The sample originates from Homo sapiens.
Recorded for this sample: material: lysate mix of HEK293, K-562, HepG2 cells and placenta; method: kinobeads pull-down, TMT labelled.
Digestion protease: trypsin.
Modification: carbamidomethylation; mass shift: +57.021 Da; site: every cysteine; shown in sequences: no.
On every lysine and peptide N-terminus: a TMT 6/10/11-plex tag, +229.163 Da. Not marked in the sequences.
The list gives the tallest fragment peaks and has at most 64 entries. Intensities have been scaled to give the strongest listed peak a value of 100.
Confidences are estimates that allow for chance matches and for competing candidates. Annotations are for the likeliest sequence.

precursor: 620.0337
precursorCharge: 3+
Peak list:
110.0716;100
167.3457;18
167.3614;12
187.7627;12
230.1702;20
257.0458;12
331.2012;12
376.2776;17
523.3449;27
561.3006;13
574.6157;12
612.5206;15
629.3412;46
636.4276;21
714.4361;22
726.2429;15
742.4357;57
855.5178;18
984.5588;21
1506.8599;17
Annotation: 376.28 -> y1 | 523.34 -> y2 | 636.43 -> y3 | 629.34 -> b5 | 742.44 -> b6 | 855.52 -> b7 | 984.56 -> b8 | 561.30 -> b9++ | 714.44 -> a6 | 110.07 -> imm. H | 230.17 -> tag ion
Proposed sequence: GGVEGILEHTLFK, 99%
Mods: only the fixed ones | Chemical formula: C80[13C]8H142N18[15N]2O23 | Precursor mass error: +1.4 ppm | Intensity explained: 74% | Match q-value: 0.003 | Source protein: Pre-mRNA-processing-splicing factor 8 (PRPF8, Q6P2Q9)